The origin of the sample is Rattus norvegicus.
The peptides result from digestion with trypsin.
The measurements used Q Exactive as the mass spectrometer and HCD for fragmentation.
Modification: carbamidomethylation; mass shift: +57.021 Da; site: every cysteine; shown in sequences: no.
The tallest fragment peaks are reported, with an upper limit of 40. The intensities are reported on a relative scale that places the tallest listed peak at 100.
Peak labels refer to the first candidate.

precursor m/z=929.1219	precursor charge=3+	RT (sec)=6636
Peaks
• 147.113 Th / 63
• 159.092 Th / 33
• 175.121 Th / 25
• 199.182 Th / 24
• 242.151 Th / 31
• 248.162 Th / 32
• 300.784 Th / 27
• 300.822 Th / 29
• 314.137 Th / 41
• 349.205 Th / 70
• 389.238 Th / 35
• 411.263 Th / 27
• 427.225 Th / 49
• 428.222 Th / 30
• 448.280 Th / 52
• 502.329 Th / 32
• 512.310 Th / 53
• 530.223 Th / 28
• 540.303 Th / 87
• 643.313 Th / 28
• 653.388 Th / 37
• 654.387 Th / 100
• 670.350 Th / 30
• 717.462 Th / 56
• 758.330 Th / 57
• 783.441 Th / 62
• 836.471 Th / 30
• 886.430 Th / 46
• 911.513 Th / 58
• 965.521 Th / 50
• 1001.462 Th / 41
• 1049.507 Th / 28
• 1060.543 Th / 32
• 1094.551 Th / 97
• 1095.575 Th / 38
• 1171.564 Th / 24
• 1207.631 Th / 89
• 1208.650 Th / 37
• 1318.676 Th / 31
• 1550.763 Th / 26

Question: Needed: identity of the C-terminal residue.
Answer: That is lysine (K).

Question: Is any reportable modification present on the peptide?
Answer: Yes, record deamidation on N1.

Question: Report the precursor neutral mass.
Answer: M = (m/z − 1.00728) × 3 = 2784.344 Da.

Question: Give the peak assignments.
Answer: y1 +K (147.11), y2 +T (248.16), y3 +T (349.21), y4 +V (448.28), y8 (836.47), y9 +E (965.52), y10 +E (1094.55), y11 +I (1207.63), y14 +SQQ (1550.76), b4 (530.22), b5 +L (643.31), b6 +D (758.33), b7 +K (886.43), b8 +Y (1049.51), y12-NH3 (1318.68), int. QI (242.15), immonium W (159.09)

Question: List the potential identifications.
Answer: N[Deamidated]REELDKYWSQQIEESTTVVTTK
Certainty: 0.95

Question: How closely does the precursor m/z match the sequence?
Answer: Error -0.5 ppm vs. calculated m/z 929.1224.